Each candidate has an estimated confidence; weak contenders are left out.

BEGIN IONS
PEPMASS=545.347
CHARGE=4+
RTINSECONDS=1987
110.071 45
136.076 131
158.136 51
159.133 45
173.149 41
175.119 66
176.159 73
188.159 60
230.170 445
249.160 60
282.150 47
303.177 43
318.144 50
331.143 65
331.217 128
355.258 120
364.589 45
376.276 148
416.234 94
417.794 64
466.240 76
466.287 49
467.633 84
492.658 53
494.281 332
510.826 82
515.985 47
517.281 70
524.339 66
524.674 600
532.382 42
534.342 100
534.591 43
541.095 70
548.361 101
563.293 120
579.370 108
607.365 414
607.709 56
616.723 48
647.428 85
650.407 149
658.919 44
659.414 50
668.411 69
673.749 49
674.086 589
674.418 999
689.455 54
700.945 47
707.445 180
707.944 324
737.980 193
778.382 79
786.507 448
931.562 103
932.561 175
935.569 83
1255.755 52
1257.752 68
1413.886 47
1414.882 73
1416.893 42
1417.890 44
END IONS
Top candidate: [TMT6plex]-TYIPPK[TMT6plex]GETK[TMT6plex]K[TMT6plex] (prob. 99%)
Mods: a TMT 6/10/11-plex tag on the N-terminus, a TMT 6/10/11-plex tag on K6, a TMT 6/10/11-plex tag on K10 and a TMT 6/10/11-plex tag on K11
Calculated monoisotopic mass: 2177.3595 Da
Intensity explained: 39%
Cleavages seen: 8 of 10
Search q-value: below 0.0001
Protein match: High mobility group protein B1 (Hmgb1, P63158)
Species: Mus musculus
Residues whose order the peaks leave open: G7-E8, T9-K10
Marked peaks: 376.28 (y1); 417.79 (y3(2+)); 510.83 (y5(2+)); 689.46 (y6(2+)); 737.98 (y7(2+)); 786.51 (y8(2+)); 524.67 (y8(3+)); 616.72 (y10(3+)); 331.22 (b1); 494.28 (b2); 607.37 (b3); 466.29 (a2); 579.37 (a3); 541.10 (p-NH3(4+)); 136.08 (immonium Y); 230.17 (whole tag)

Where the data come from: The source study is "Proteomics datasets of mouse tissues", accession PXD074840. Species: Mus musculus. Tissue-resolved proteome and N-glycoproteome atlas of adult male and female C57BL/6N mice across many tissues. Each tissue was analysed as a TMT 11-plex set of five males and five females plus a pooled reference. Sample details: strain: C57BL/6N; sex: male and female mixed in TMT set. Digested with trypsin. The spectra come from Orbitrap Exploris 240, and fragmentation was by HCD.